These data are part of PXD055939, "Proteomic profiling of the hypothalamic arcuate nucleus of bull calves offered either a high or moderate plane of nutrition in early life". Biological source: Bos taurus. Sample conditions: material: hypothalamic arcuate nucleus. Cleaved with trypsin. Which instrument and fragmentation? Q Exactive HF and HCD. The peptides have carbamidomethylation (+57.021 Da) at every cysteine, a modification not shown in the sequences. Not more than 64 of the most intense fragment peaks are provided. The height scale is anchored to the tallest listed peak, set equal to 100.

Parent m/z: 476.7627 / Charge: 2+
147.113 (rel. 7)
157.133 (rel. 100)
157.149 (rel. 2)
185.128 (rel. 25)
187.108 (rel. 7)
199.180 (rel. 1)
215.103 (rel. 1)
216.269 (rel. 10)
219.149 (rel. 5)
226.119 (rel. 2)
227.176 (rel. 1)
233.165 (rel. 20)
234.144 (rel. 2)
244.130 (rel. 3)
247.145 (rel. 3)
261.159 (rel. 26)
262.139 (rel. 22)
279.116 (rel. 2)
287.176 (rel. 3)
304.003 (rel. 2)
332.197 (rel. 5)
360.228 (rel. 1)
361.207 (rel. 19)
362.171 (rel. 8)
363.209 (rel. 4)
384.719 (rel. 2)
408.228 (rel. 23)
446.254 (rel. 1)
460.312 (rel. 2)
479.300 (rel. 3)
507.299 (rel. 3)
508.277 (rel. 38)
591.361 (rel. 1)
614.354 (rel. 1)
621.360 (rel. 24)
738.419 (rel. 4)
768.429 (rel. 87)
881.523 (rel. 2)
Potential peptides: {"DVFMLLSK": 0.90}
Modifications: none | Molecular formula: C44H73N9O12S | Monoisotopic mass: 951.5099 Da | Mass error: +1.0 ppm | Bond coverage: 5 of 7 | Precursor neutral mass: 951.511 Da | Order taken from the database: D1-V2
Marked peaks: b(3) = 362.171; a(2) = 187.108; y(1) = 147.113; y(6) = 738.419; y(5)-H2O²⁺ = 287.176; y(4) = 460.312; y(2) = 234.144; b(2) = 215.103; y(5) = 591.361
Probably mixed in: AIFLFVDK [z=2] - b(2) = 185.128; y(2) = 262.139; b(3) = 332.197; y(3) = 361.207; y(4) = 508.277; y(5) = 621.360; y(6) = 768.429